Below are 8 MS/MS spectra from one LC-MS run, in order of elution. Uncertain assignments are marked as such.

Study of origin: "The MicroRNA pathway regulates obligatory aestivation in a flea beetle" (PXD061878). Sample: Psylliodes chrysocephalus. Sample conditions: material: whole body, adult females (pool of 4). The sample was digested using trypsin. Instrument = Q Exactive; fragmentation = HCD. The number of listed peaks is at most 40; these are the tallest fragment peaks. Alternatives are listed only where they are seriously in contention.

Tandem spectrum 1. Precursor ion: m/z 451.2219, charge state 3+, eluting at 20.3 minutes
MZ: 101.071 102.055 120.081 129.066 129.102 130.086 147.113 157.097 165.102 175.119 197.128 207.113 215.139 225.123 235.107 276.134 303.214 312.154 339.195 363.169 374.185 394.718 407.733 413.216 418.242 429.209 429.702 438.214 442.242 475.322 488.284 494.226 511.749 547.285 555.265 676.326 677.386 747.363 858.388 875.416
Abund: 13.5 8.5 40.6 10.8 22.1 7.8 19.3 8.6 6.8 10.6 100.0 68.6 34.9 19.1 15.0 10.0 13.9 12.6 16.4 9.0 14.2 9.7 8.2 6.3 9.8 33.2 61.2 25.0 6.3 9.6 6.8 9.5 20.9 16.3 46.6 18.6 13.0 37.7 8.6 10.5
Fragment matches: y1 (147.113), y2 (303.214), y3 (418.242), y4 (547.285), y6 (747.363), y6^2 (374.185), y7 (875.416), y7^2 (438.214), y8^2 (511.749), y9^2 (555.265), b6 (676.326), y1-18 (129.102), y1-17 (130.086), y7-17 (858.388), y7-18^2 (429.209), y7-17^2 (429.702), b2-18 (225.123), b3-18 (312.154), a1 (102.055), a2 (215.139), internal SF-28 (207.113), internal SF (235.107), internal FQ (276.134), internal SFQ (363.169), immonium Q (101.071), immonium F (120.081)
Candidates:
- ELSFQAEEDRK | almost certain, 99%

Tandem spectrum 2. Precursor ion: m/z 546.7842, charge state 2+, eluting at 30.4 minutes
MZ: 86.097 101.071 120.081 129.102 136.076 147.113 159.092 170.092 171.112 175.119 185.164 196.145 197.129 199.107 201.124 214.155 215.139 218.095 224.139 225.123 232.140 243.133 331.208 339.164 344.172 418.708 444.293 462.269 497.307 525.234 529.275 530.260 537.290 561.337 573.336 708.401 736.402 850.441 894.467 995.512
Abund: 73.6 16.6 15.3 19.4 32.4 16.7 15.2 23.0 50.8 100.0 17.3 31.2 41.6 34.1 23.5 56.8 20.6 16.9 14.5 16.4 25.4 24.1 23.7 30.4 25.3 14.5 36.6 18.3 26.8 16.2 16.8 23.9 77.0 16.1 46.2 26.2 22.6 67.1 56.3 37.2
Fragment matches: y1 (147.113), y1-18 (129.102), a2 (218.095), immonium L/I (86.097), immonium Q (101.071)
Candidates:
- NMGAVMTQLK | about even, 60%
Probable second peptide in the scan: QINYEIVGR, charge 2, m/z 546.29; its peaks: y1 (175.119), y2 (232.140), y3 (331.208), y4 (444.293), y5 (573.336), y6 (736.402), y7 (850.441)

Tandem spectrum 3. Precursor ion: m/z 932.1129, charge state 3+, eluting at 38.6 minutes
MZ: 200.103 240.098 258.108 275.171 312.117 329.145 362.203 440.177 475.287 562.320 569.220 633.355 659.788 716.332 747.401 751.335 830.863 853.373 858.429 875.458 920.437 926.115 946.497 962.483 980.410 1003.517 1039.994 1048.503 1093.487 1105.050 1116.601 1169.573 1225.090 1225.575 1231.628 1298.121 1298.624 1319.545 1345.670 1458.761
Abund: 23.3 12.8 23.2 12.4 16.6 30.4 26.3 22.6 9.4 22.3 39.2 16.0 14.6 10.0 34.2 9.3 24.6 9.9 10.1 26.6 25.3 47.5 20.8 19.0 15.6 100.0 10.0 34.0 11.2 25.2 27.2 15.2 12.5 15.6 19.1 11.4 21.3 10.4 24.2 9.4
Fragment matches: y3 (275.171), y4 (362.203), y5 (475.287), y6 (562.320), y7 (633.355), y8 (747.401), y9 (875.458), y10 (946.497), y11 (1003.517), y12 (1116.601), y13 (1231.628), y14 (1345.670), y15 (1458.761), y17^2 (858.429), y19^2 (962.483), y21^2 (1048.503), y22^2 (1105.050), y23^2 (1169.573), y25^2 (1298.121), b2 (200.103), b3 (329.145), y21-17^2 (1039.994), y24-17^2 (1225.090), b3-17 (312.117), b4-17 (440.177), b5-17 (569.220), b8-18 (853.373), b12-17 (1319.545), b12-18^2 (659.788), b13-18^2 (716.332), b15-18^2 (830.863), precursor-18^3 (926.115), internal EQ-18 (240.098), internal EQ (258.108), y25^2 13C (1298.624)
Candidates:
- QAEQELGDAHEQLNDLGAQNASLSGAK | almost certain, 99%

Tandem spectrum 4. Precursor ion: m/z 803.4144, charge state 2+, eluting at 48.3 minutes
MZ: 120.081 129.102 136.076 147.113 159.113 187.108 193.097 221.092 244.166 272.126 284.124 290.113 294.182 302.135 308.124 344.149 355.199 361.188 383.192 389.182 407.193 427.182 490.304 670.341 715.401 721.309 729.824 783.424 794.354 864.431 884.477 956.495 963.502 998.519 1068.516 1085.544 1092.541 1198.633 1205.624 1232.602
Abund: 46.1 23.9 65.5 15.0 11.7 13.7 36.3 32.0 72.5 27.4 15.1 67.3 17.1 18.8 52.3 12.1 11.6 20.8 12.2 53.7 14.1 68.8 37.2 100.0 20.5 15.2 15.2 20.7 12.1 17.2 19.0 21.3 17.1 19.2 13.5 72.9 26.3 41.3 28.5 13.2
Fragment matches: y1 (147.113), y8 (864.431), y9 (963.502), y10 (1092.541), y11 (1205.624), b3 (302.135), y1-18 (129.102), b3-18 (284.124), b4-18 (383.192)
Candidates:
- ETAVLEVEITSDTAK | highly likely, 90%
Probable second peptide in the scan: GYSVLSNTLPVDDPK, charge 2, m/z 802.91; its peaks: b2 (221.092), y2 (244.166), b3 (308.124), b4 (407.193), y6 (670.341), y7 (783.424), y8 (884.477), y9 (998.519), y10 (1085.544), y11 (1198.633)

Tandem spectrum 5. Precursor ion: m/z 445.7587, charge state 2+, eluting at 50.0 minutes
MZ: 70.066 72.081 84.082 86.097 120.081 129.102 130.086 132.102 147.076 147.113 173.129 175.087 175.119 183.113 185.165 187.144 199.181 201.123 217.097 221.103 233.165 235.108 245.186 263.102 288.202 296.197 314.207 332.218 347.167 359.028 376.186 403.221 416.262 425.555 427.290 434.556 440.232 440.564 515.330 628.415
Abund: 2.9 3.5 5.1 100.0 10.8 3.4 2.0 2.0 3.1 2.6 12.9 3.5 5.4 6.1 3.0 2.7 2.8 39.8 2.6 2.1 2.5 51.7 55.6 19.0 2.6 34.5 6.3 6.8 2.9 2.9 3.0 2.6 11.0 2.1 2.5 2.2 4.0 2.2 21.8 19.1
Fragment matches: y1 (175.119), y2 (288.202), y3 (416.262), y4 (515.330), y5 (628.415), b2 (263.102), b3 (376.186), a2 (235.108), immonium V (72.081), immonium L/I (86.097), immonium F (120.081)
Candidates:
- DFLVQIR | highly likely, 95%

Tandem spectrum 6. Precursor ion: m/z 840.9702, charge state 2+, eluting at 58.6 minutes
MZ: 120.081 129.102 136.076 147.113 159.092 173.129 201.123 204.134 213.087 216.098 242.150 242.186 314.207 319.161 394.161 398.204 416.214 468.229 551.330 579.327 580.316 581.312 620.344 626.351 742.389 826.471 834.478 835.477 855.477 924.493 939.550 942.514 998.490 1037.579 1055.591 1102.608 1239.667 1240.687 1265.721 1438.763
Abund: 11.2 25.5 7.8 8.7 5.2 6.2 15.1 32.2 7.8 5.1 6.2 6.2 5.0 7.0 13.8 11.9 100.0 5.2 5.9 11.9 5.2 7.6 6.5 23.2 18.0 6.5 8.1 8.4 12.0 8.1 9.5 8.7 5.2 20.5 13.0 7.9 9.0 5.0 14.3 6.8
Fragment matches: y1 (147.113), y2 (204.134), y3 (319.161), y4 (416.214), y6 (626.351), y8 (826.471), y9 (939.550), y10 (1102.608), y11 (1239.667), y11^2 (620.344), b2 (201.123), b3 (314.207), b5 (579.327), b6 (742.389), b7 (855.477), b8 (942.514), b9 (1055.591), b11 (1265.721), y1-18 (129.102), y4-18 (398.204), b8-18 (924.493), b9-18 (1037.579), a2 (173.129), a5 (551.330), internal PD (213.087), internal IQ (242.150), immonium Y (136.076)
Candidates:
- SLIQHYLSLPIPDGK | almost certain, 99%

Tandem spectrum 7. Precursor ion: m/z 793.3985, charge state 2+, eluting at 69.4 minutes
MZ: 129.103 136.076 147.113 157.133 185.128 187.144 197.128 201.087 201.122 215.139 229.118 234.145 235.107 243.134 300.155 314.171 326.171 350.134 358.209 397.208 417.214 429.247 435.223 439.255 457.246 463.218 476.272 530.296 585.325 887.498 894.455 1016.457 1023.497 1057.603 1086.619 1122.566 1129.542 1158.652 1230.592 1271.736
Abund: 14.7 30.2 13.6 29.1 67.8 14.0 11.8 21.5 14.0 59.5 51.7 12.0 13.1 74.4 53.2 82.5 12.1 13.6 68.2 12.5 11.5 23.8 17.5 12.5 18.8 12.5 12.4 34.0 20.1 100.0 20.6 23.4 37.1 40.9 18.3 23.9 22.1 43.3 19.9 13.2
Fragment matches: y1 (147.113), y2 (234.145), y4 (476.272), y8 (894.455), y9 (1023.497), y10 (1122.566), b2 (229.118), b3 (300.155), b4 (463.218), y1-18 (129.103), a2 (201.122), a4 (435.223), internal DAY (350.134), immonium Y (136.076)
Candidates:
- LDAYVEAEAFLESK with an M+1 precursor | highly likely, 90%
Probable second peptide in the scan: IAELTGLPFITAPNK, charge 2, m/z 792.95; its peaks: b2 (185.128), b3 (314.171), y3 (358.209), y4 (429.247), y5 (530.296), b6 (585.325), y8 (887.498), y10 (1057.603), y11 (1158.652), y12 (1271.736)

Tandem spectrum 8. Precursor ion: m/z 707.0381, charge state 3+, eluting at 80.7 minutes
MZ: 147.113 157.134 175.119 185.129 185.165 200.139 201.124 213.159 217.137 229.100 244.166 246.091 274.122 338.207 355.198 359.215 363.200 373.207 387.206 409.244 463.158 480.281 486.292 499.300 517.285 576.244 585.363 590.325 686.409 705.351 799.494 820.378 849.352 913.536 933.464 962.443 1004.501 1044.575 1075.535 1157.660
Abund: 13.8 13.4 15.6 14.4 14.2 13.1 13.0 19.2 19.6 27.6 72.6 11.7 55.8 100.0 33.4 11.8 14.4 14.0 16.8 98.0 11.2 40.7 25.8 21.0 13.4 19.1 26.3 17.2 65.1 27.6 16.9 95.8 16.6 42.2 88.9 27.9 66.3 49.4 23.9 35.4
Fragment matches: y1 (147.113), y2 (244.166), y3 (373.207), y4 (486.292), y5 (585.363), y6 (686.409), y7 (799.494), y8 (913.536), y9 (1044.575), y10 (1157.660), b3 (274.122), b4 (387.206), b8 (849.352), b9 (962.443), b10 (1075.535), y3-18 (355.198), internal VL-28 (185.165), internal IS (201.124), internal VL (213.159), internal MN (246.091), internal STC[Carbamidomethyl]N (463.158)
Candidates:
- AAMISTC[Carbamidomethyl]NILMNLTVLEPK | almost certain, 99%